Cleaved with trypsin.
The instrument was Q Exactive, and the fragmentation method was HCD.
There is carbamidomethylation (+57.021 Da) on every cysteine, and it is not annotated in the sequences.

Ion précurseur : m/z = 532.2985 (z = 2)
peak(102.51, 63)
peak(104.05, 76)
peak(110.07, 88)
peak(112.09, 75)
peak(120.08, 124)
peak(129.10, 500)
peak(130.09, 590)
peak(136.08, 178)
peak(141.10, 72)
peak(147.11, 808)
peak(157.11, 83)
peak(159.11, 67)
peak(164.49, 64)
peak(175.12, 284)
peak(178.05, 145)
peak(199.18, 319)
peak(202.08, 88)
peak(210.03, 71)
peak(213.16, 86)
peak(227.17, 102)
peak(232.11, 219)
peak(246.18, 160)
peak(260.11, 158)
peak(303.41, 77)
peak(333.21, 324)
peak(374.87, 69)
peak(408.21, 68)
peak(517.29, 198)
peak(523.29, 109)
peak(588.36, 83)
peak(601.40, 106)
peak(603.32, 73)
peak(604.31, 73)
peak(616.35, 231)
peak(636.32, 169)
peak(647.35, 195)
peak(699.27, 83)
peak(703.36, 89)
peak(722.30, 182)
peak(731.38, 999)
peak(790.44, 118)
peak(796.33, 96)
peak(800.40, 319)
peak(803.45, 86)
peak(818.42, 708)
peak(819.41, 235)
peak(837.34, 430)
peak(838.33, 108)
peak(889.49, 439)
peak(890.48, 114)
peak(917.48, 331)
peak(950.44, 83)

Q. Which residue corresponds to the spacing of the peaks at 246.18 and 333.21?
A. The gap is 87.03, which matches serine (S), residue mass 87.03.

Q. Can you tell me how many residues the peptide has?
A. 9 residues in total.

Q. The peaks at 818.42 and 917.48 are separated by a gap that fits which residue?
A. Between the peaks lies a gap of 99.06, matching valine (V), for which the residue mass is 99.07.

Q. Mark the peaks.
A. y1 147.11, y2 246.18, y3 333.21, b4 517.29, b5 616.35, b6 731.38, b7 818.42, b8 917.48, y1-H2O 129.10, y1-NH3 130.09, b7-H2O 800.40, a5 588.36, a8 889.49, precursor-H2O²⁺ 523.29, imm(R-NH3) 112.09, imm(F) 120.08

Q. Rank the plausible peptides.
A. RNVFVDSVK (confidence 99%)

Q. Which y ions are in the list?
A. y1, y2 and y3.

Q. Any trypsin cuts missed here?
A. The missed-cleavage count is 1, with no cut after R1.